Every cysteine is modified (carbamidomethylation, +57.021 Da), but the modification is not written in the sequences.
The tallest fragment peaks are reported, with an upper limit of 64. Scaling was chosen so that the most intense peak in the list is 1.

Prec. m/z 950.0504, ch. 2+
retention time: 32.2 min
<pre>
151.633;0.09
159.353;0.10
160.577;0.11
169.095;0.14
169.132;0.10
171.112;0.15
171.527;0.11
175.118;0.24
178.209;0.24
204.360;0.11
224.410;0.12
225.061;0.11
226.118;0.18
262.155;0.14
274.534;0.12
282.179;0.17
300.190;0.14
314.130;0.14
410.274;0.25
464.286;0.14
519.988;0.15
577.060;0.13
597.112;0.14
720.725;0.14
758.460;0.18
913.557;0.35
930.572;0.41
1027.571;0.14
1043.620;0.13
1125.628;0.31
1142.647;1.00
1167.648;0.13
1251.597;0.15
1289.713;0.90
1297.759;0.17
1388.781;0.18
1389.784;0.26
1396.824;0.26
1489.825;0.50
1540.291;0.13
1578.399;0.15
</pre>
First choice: KPAITVFPDSIVLTNKR
Match confidence: 0.90
Elemental formula: C87H147N23O24; Share of listed intensity explained: 51%; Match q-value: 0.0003; From protein: YokE-like PH domain-containing protein (Fjoh_1370, A5FK72); Position in protein: 43-59; Taxon: Flavobacterium johnsoniae; Precursor neutral mass: 1898.086 Da; Residues the ladder does not order: K1-I4, P8-D9, S10-K16
Assigned peaks:
- 175.118: y1
- 930.572: y8
- 1142.647: y10
- 1289.713: y11
- 1388.781: y12
- 1489.825: y13
- 410.274: b4
- 1125.628: y10-NH3
- 169.095: internal-PA
- 282.179: internal-PAI
- 300.190: internal-SIV
- 1389.784: y12 M+1

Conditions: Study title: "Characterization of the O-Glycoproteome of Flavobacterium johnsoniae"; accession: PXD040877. Taxon: Flavobacterium johnsoniae UW101. Sample conditions: strain: UW101; material: soluble fraction; extract: SDS-PAGE gel bands, trypsin digest. The digesting enzyme was trypsin. Which instrument? Orbitrap Fusion Lumos.